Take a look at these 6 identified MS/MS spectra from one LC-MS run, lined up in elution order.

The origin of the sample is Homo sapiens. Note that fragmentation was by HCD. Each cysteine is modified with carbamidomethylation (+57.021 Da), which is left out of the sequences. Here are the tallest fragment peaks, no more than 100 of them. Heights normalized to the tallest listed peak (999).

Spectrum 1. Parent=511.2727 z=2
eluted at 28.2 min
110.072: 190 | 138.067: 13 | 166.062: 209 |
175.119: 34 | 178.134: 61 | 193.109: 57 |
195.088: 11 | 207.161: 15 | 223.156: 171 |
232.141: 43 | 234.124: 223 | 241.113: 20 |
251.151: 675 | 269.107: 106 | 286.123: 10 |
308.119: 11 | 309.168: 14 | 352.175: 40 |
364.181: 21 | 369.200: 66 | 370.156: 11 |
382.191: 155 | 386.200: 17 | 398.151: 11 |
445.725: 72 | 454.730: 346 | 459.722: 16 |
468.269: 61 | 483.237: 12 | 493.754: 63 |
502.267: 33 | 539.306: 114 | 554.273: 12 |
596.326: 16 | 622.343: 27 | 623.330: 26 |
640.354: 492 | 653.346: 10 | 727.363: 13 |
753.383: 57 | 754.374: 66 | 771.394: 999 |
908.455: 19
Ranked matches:
1. LHMTAVHGR (0.99)
Theoretical neutral mass: 1020.5287 Da
Order not shown by the fragments: none
Labelled peaks: H immonium at 110.072; y1+ at 175.119; internal HG at 195.088; a2+ at 223.156; y2+ at 232.141; internal HM-CO at 241.113; b2+ at 251.151; internal HM at 269.107; y3-NH3+ at 352.175; b3-H2O+ at 364.181; y3+ at 369.200; internal HMT at 370.156; b3+ at 382.191; y7++ at 386.200; y8-H2O++ at 445.725; y8++ at 454.730; y4+ at 468.269; b4+ at 483.237; p-H2O++ at 502.267; y5+ at 539.306; b5+ at 554.273; y6-H2O+ at 622.343; y6-NH3+ at 623.330; y6+ at 640.354; b6+ at 653.346; y7-H2O+ at 753.383; y7-NH3+ at 754.374; y7+ at 771.394; y8+ at 908.455

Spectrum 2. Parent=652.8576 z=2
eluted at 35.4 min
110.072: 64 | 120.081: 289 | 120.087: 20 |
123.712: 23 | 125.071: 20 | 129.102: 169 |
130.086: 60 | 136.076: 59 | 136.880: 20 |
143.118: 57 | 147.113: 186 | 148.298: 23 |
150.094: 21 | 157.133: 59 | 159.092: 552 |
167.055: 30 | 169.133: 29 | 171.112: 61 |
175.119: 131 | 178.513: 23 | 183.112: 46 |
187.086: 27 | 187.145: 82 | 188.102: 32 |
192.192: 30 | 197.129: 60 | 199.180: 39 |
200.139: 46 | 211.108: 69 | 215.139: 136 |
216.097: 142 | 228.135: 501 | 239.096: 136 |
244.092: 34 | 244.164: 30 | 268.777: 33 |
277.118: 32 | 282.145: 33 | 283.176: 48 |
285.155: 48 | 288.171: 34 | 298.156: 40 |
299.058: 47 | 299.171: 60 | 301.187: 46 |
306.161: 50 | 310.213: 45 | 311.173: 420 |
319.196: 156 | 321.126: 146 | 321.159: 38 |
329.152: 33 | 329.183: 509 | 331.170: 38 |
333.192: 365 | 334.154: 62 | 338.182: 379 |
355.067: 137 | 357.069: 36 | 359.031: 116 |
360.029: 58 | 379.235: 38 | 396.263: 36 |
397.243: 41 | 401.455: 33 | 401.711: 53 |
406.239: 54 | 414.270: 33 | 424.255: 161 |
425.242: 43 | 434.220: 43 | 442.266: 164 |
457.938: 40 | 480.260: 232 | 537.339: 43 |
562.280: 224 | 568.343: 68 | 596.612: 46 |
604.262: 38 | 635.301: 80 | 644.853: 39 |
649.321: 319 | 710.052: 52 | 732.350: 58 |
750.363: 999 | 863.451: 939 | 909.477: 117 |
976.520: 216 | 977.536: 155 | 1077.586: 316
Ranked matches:
1. INTLITSGADTAK (0.99)
Theoretical neutral mass: 1303.6983 Da
Order not shown by the fragments: I1-N2, G8-A9, T11-A12
Labelled peaks: y1-H2O+ at 129.102; y1-NH3+ at 130.086; y1+ at 147.113; internal TL-CO at 187.145; internal NT-CO at 188.102; internal TL-H2O at 197.129; a2+ at 200.139; b2-NH3+ at 211.108; internal TL at 215.139; internal NT at 216.097; b2+ at 228.135; internal GAD at 244.092; a3+ at 301.187; b3-H2O+ at 311.173; y3+ at 319.196; b3+ at 329.183; a4+ at 414.270; b4-H2O+ at 424.255; b4-NH3+ at 425.242; y4+ at 434.220; b4+ at 442.266; y10-NH3++ at 480.260; b5-H2O+ at 537.339; y6+ at 562.280; y7+ at 649.321; y8-H2O+ at 732.350; y8+ at 750.363; y9+ at 863.451; y10+ at 976.520; y11+ at 1077.586

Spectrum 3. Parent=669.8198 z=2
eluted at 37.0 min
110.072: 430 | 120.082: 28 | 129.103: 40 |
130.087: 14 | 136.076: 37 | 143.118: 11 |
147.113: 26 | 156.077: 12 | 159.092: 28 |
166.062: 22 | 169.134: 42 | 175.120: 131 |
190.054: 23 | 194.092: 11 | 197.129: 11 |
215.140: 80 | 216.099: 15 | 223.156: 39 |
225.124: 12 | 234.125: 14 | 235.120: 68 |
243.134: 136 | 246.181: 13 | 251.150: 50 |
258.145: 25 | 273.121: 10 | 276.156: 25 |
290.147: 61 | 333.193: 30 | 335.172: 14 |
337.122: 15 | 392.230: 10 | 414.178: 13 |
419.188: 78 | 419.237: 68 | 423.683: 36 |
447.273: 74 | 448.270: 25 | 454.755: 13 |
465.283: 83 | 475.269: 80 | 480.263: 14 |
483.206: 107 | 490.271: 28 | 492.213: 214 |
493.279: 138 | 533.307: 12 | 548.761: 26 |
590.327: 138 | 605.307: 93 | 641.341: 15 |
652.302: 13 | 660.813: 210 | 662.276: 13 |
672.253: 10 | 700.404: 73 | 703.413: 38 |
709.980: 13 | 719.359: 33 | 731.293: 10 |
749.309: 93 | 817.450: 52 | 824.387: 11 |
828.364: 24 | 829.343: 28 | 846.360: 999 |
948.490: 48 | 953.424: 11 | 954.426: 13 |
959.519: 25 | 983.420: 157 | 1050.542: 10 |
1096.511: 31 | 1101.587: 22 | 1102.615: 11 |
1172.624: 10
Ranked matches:
1. ELIHPSQDEDR (0.99)
Theoretical neutral mass: 1337.6212 Da
Order not shown by the fragments: E1-L2, Q7-D8
Labelled peaks: H immonium at 110.072; y1+ at 175.120; a2+ at 215.140; internal SQ at 216.099; internal IH-CO at 223.156; b2-H2O+ at 225.124; internal HP at 235.120; b2+ at 243.134; internal IH at 251.150; y2-NH3+ at 273.121; y2+ at 290.147; y3+ at 419.188; y7++ at 423.683; a4+ at 465.283; b4-H2O+ at 475.269; y8-H2O++ at 483.206; y8++ at 492.213; b4+ at 493.279; y9++ at 548.761; b5+ at 590.327; p-H2O++ at 660.813; y5+ at 662.276; internal PSQDED at 672.253; y6-H2O+ at 731.293; y6+ at 749.309; y7-NH3+ at 829.343; y7+ at 846.360; y8+ at 983.420; y9+ at 1096.511

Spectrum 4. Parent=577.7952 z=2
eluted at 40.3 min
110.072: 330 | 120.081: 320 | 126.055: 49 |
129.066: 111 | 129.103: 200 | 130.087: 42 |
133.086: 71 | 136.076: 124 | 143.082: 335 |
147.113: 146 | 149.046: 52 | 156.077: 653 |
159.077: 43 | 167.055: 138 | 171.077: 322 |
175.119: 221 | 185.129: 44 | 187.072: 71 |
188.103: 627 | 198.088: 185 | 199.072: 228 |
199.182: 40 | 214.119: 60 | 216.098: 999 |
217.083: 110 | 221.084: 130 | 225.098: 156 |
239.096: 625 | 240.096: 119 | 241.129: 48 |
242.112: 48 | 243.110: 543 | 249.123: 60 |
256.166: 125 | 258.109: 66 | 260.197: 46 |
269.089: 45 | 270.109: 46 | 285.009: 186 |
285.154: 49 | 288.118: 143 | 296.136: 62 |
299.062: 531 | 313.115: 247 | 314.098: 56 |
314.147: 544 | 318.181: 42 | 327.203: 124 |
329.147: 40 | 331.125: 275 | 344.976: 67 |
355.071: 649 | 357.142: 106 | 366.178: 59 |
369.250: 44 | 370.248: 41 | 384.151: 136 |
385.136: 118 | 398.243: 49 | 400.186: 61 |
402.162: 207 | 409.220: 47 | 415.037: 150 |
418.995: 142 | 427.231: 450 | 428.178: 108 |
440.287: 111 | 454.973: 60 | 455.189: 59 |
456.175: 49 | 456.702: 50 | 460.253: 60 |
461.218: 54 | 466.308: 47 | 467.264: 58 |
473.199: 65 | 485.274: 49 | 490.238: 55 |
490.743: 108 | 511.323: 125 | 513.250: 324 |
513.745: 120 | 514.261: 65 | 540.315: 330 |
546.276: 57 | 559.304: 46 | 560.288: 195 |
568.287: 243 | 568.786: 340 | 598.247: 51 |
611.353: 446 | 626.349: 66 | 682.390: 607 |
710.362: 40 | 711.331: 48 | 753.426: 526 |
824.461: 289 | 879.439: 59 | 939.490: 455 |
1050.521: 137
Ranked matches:
1. NTDAAAALLASH (0.99)
Theoretical neutral mass: 1153.5728 Da
Order not shown by the fragments: N1-T2
Labelled peaks: H immonium at 110.072; internal AA at 143.082; y1+ at 156.077; internal AS at 159.077; internal AL at 185.129; internal DA at 187.072; a2+ at 188.103; b2-H2O+ at 198.088; b2-NH3+ at 199.072; internal AAA at 214.119; b2+ at 216.098; internal TD at 217.083; y2-H2O+ at 225.098; y2+ at 243.110; internal AAL at 256.166; internal DAA at 258.109; internal TDA-H2O at 270.109; internal AAAA at 285.154; internal TDA at 288.118; y3-H2O+ at 296.136; b3-H2O+ at 313.115; b3-NH3+ at 314.098; y3+ at 314.147; internal AAAL at 327.203; internal DAAA at 329.147; b3+ at 331.125; internal AALL at 369.250; b4-H2O+ at 384.151; b4-NH3+ at 385.136; b4+ at 402.162; y4-H2O+ at 409.220; y4+ at 427.231; b5-H2O+ at 455.189; b5-NH3+ at 456.175; b5+ at 473.199; y5+ at 540.315; p-H2O++ at 568.786; b7-NH3+ at 598.247; y6+ at 611.353; y7+ at 682.390; b8-NH3+ at 711.331; y8+ at 753.426; y9+ at 824.461; y10+ at 939.490

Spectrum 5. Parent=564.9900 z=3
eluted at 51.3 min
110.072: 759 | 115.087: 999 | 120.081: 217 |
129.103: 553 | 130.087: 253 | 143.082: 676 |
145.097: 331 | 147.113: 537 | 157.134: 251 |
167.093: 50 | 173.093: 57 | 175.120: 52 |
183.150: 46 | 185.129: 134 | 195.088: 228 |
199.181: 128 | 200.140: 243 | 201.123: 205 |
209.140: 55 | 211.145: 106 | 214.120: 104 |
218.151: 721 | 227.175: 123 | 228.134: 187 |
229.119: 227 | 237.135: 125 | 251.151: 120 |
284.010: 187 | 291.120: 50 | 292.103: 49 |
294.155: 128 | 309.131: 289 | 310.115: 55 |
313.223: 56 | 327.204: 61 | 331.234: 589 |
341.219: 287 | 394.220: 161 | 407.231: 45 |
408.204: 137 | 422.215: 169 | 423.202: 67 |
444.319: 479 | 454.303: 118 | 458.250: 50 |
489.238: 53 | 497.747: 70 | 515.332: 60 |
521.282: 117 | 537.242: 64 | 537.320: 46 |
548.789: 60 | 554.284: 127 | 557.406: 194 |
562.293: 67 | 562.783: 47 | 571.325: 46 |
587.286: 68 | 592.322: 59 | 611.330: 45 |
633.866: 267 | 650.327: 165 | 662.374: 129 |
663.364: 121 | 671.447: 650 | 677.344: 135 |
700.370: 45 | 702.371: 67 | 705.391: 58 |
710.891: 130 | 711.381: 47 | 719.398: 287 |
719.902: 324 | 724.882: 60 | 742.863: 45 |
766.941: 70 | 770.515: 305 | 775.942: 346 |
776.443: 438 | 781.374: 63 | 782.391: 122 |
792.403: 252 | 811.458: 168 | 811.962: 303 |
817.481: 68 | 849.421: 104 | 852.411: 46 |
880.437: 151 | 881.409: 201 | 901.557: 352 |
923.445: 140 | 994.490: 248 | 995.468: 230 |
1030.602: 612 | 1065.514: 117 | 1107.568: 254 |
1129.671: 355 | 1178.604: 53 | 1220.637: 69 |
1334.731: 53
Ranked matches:
1. AALNGHVEMVNLLLAK (0.99)
Theoretical neutral mass: 1691.9393 Da
Order not shown by the fragments: none
Labelled peaks: H immonium at 110.072; a2+ at 115.087; y1-H2O+ at 129.103; y1-NH3+ at 130.087; b2+ at 143.082; y1+ at 147.113; internal AL-CO at 157.134; internal GH-CO at 167.093; internal AL at 185.129; internal GH at 195.088; internal LL-CO at 199.181; y2-H2O+ at 200.140; y2-NH3+ at 201.123; internal HV-CO at 209.140; internal VN at 214.120; y2+ at 218.151; internal LL at 227.175; internal LN at 228.134; internal VE at 229.119; internal HV at 237.135; internal GHV at 294.155; internal NGH at 309.131; y3-H2O+ at 313.223; internal VNL at 327.204; y3+ at 331.234; internal NLL at 341.219; internal NGHV at 408.204; internal LNGH at 422.215; internal GHVE at 423.202; y4+ at 444.319; internal NLLL at 454.303; y5+ at 557.406; y11++ at 633.866; y12++ at 662.374; b7+ at 663.364; y6+ at 671.447; y13-NH3++ at 710.891; y13++ at 719.398; y13++ isotope at 719.902; y14-H2O++ at 766.941; y7+ at 770.515; y14++ at 775.942; y14++ isotope at 776.443; b8+ at 792.403; y15++ at 811.458; y15++ isotope at 811.962; y8+ at 901.557; b9+ at 923.445; y9+ at 1030.602; y10+ at 1129.671

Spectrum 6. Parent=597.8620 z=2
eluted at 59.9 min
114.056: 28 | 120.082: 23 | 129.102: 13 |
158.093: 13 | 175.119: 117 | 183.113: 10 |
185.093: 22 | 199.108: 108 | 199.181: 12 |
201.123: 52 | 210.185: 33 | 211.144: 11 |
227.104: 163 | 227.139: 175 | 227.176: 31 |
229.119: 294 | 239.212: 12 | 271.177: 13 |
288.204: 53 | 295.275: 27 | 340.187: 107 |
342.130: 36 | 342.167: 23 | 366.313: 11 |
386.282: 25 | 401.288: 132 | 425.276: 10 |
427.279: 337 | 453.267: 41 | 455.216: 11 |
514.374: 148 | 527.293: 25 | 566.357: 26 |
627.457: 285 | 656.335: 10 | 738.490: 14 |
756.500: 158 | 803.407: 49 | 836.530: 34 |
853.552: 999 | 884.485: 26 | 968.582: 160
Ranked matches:
1. [+42.0106]-ALDPELLLLR (0.99)
Theoretical neutral mass: 1193.7020 Da
Order not shown by the fragments: none
Labelled peaks: b1+ at 114.056; y1-NH3+ at 158.093; y1+ at 175.119; internal PE-CO at 199.108; internal LL-CO at 199.181; internal LD-CO at 201.123; internal PE at 227.104; b2+ at 227.139; internal LL at 227.176; internal LD at 229.119; y2-NH3+ at 271.177; y2+ at 288.204; internal PEL at 340.187; internal DPE at 342.130; b3+ at 342.167; y3+ at 401.288; y7++ at 427.279; internal LDPE at 455.216; y4+ at 514.374; internal PELLL at 566.357; y5+ at 627.457; y6-H2O+ at 738.490; y6+ at 756.500; y7-NH3+ at 836.530; y7+ at 853.552; y8+ at 968.582